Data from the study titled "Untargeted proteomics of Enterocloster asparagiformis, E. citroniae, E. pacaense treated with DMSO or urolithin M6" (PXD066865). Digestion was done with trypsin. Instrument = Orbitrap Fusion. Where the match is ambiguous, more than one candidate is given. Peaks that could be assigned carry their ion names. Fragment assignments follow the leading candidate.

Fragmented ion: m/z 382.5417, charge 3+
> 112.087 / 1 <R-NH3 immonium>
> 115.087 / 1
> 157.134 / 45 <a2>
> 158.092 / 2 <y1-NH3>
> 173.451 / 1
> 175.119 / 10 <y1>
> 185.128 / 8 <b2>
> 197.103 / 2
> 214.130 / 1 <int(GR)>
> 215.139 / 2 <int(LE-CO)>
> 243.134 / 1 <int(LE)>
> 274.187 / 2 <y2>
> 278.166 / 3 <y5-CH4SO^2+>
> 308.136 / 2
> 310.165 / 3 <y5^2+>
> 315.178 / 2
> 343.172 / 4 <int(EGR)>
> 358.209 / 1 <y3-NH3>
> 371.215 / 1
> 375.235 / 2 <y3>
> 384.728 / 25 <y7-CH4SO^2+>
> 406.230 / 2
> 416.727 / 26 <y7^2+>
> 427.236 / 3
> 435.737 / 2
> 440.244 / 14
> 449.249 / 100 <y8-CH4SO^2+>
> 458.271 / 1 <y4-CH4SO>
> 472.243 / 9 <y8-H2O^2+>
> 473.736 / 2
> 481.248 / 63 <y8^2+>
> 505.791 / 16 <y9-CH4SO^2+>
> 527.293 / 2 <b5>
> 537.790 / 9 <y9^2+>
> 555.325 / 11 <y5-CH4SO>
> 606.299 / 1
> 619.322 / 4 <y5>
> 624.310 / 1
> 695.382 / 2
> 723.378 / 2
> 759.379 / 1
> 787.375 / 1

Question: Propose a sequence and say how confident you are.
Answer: ALEGRPM(ox)TVR (0.99)

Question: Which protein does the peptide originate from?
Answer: Pyruvate, phosphate dikinase (ppdK, A0A3E2VQK9, Enterocloster citroniae), residues 610 to 619 (other genes whose proteins hold it: 2).